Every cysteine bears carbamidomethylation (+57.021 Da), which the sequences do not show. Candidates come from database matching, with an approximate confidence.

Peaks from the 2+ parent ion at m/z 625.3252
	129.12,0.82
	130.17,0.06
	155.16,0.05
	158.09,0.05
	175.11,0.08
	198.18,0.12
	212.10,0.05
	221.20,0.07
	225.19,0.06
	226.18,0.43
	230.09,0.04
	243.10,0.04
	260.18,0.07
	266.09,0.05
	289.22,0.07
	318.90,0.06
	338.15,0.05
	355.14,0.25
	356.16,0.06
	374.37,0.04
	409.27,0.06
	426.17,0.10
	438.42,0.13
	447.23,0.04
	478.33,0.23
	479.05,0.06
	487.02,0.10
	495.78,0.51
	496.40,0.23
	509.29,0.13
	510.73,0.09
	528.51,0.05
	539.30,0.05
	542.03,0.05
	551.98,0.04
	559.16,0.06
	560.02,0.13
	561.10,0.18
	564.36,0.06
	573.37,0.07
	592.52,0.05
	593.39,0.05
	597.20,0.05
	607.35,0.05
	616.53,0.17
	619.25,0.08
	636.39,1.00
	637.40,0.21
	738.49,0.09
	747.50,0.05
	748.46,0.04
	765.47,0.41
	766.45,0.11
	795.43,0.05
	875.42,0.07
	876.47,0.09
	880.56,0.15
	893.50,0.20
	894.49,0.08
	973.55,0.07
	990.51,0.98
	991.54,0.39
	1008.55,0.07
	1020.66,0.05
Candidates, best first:
#1 MKPQEPIHNR (99%)
Modified residues: none
Formula: C53H88N18O15S
Calculated mass: 1248.6397 Da
Error: -3.1 ppm
Intensity explained: 56%
From protein: Phosphatidylinositol-3,5-bisphosphate 3-phosphatase MTMR2 (MTMR2, Q13614)
Location: 587-596
Organism: Homo sapiens
Neutral mass: 1248.636 Da
Order taken from the database: none
Annotation:
	129.12,0.82 "none"
	130.17,0.06 "none"
	155.16,0.05 "none"
	158.09,0.05 "y1-NH3"
	175.11,0.08 "y1"
	198.18,0.12 "none"
	212.10,0.05 "none"
	221.20,0.07 "none"
	225.19,0.06 "none"
	226.18,0.43 "none"
	230.09,0.04 "none"
	243.10,0.04 "b2-NH3"
	260.18,0.07 "b2"
	266.09,0.05 "none"
	289.22,0.07 "y2"
	318.90,0.06 "y5++"
	338.15,0.05 "none"
	355.14,0.25 "none"
	356.16,0.06 "none"
	374.37,0.04 "none"
	409.27,0.06 "y3-NH3"
	426.17,0.10 "y3"
	438.42,0.13 "y7-H2O++"
	447.23,0.04 "y7++"
	478.33,0.23 "none"
	479.05,0.06 "none"
	487.02,0.10 "y8-H2O++"
	495.78,0.51 "y8++"
	496.40,0.23 "none"
	509.29,0.13 "none"
	510.73,0.09 "none"
	528.51,0.05 "none"
	539.30,0.05 "y4"
	542.03,0.05 "none"
	551.98,0.04 "none"
	559.16,0.06 "none"
	560.02,0.13 "y9++"
	561.10,0.18 "none"
	564.36,0.06 "none"
	573.37,0.07 "none"
	592.52,0.05 "none"
	593.39,0.05 "none"
	597.20,0.05 "none"
	607.35,0.05 "none"
	616.53,0.17 "prec-H2O++"
	619.25,0.08 "none"
	636.39,1.00 "y5"
	637.40,0.21 "y5 iso1"
	738.49,0.09 "none"
	747.50,0.05 "y6-H2O"
	748.46,0.04 "none"
	765.47,0.41 "y6"
	766.45,0.11 "y6 iso1"
	795.43,0.05 "none"
	875.42,0.07 "y7-H2O"
	876.47,0.09 "y7-NH3"
	880.56,0.15 "none"
	893.50,0.20 "y7"
	894.49,0.08 "y7 iso1"
	973.55,0.07 "y8-NH3"
	990.51,0.98 "y8"
	991.54,0.39 "y8 iso1"
	1008.55,0.07 "none"
	1020.66,0.05 "none"

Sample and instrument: The sample under study is from Homo sapiens. The sample: run type: fraction series; strain: HCCLM3; material: cultured cells; health: hepatocellular carcinoma; medium: DMEM with 10% fetal bovine serum; extract: whole-cell lysate tryptic peptides, high-pH reversed-phase fractionated; fraction: 3. Digestion was done with trypsin. MS/MS on Q Exactive HF, fragmentation by HCD. Expect fragment mass errors of up to 0.5 m/z.